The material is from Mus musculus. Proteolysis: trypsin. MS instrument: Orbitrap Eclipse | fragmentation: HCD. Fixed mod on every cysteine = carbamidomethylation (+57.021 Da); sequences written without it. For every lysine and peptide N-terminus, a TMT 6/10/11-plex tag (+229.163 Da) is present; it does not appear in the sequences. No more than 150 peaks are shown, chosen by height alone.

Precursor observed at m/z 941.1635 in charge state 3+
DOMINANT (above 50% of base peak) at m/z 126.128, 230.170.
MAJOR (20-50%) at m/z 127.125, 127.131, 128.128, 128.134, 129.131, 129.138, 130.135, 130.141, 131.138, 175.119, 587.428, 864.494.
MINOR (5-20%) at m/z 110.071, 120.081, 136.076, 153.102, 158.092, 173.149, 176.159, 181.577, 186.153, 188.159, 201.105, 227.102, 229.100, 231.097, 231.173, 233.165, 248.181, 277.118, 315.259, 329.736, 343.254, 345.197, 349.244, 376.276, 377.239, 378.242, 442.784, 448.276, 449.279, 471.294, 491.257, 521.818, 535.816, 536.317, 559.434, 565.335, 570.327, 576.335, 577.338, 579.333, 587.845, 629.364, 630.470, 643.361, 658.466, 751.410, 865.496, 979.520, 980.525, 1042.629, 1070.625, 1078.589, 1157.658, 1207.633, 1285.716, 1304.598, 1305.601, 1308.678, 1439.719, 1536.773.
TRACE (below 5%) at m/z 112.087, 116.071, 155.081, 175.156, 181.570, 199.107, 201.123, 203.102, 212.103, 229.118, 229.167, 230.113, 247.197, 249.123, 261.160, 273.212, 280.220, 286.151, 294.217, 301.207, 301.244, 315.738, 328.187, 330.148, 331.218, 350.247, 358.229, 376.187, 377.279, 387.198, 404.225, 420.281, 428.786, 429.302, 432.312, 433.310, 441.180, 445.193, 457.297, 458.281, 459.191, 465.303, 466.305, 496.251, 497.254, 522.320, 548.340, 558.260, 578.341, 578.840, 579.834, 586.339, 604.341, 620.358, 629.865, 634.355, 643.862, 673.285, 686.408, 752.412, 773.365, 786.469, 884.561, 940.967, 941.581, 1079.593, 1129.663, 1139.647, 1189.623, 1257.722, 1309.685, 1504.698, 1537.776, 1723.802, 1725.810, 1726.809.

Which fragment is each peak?
m/z 175.119: y1 +R
m/z 404.225: y3 +TQ
m/z 491.257: y4 +S
m/z 604.341: y5 +I
m/z 751.410: y6 +F
m/z 864.494: y7 +L
m/z 979.520: y8 +D
m/z 1078.589: y9 +V
m/z 1207.633: y10 +E
m/z 1308.678: y11 +T
m/z 1439.719: y12 +M
m/z 1536.773: y13 +P
m/z 587.428: b1 +K
m/z 294.217: b1++
m/z 658.466: b2 +A
m/z 329.736: b2++
m/z 884.561: b4 +PE
m/z 442.784: b4++
m/z 471.294: b5++ +G
m/z 1070.625: b6 +E
m/z 535.816: b6++
m/z 1157.658: b7 +S
m/z 579.333: b7++
m/z 1285.716: b8 +Q
m/z 643.361: b8++
m/z 158.092: y1-NH3
m/z 286.151: y2-NH3
m/z 387.198: y3-NH3
m/z 1189.623: y10-H2O
m/z 1139.647: b7-H2O
m/z 570.327: b7-H2O++
m/z 634.355: b8-H2O++
m/z 559.434: a1
m/z 630.470: a2
m/z 1042.629: a6
m/z 1129.663: a7
m/z 1257.722: a8
m/z 328.187: internal VDL
m/z 330.148: internal PMT
m/z 376.187: internal DLF
m/z 445.193: internal TEVD
m/z 459.191: internal PMTE
m/z 558.260: internal PMTEV
m/z 673.285: internal PMTEVD
m/z 112.087: R-NH3 immonium
m/z 120.081: F immonium
m/z 230.170: whole tag
m/z 126.128: reporter ion
m/z 127.125: reporter ion
m/z 127.131: reporter ion
m/z 128.128: reporter ion
m/z 128.134: reporter ion
m/z 129.131: reporter ion
m/z 129.138: reporter ion
m/z 130.135: reporter ion
m/z 130.141: reporter ion
m/z 131.138: reporter ion
m/z 231.173: whole tag 13C
m/z 536.317: b6++ 13C
m/z 579.834: b7++ 13C
m/z 643.862: b8++ 13C
m/z 752.412: y6 13C
m/z 865.496: y7 13C
m/z 980.525: y8 13C
m/z 1079.593: y9 13C
m/z 1309.685: y11 13C
m/z 1537.776: y13 13C

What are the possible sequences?
KAPEGESQPMTEVDLFISTQR
Certainty: very high
Runners-up: none

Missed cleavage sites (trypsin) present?
The sequence shows 1: after K1.

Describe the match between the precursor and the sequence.
m/z (calc) = 941.1651; error = -1.7 ppm.

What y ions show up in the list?
y1, y3, y4, y5, y6, y7, y8, y9, y10, y11, y12 and y13.

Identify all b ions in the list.
b1, b2, b4, b5, b6, b7 and b8.